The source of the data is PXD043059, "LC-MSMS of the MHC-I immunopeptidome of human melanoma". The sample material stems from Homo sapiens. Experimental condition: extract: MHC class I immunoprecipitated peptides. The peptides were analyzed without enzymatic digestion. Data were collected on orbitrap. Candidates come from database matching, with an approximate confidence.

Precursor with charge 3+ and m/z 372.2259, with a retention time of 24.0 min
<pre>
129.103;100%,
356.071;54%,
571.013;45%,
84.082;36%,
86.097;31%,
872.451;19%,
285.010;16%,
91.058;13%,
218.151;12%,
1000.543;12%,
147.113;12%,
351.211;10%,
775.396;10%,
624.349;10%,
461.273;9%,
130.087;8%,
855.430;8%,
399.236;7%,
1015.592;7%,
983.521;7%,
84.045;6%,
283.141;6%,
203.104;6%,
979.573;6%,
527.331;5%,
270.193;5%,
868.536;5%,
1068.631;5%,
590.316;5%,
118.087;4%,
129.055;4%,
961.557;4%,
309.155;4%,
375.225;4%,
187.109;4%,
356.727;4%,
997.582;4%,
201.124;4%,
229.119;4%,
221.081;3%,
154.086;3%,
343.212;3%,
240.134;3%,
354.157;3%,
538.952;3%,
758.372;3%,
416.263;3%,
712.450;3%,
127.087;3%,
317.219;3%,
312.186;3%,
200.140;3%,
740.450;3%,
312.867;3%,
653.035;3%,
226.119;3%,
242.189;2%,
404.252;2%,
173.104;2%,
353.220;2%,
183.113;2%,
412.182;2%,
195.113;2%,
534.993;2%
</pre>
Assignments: 118.09 y1+, 375.23 y3+, 270.19 b2+, 399.24 b3+, 527.33 b4+, 740.45 b6+, 868.54 b7+, 997.58 b8+, 229.12 y2-H2O+, 127.09 b2-NH3++, 624.35 b5-NH3+, 312.19 b5-H2O++, 979.57 b8-H2O+, 712.45 a6+, 84.05 Imm-E-H2O, 84.08 Imm-K-NH3, 86.10 Imm-L/I
Call: RLEKNVKEV
Probability: 99%
Modifications: none; Mass error: +4.7 ppm; Intensity explained: 24%; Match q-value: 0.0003; Protein match: Dynamin-like GTPase OPA1, mitochondrial (OPA1, O60313); Observed mass: 1113.656 Da; Order not shown by the fragments: R1-L2, N5-V6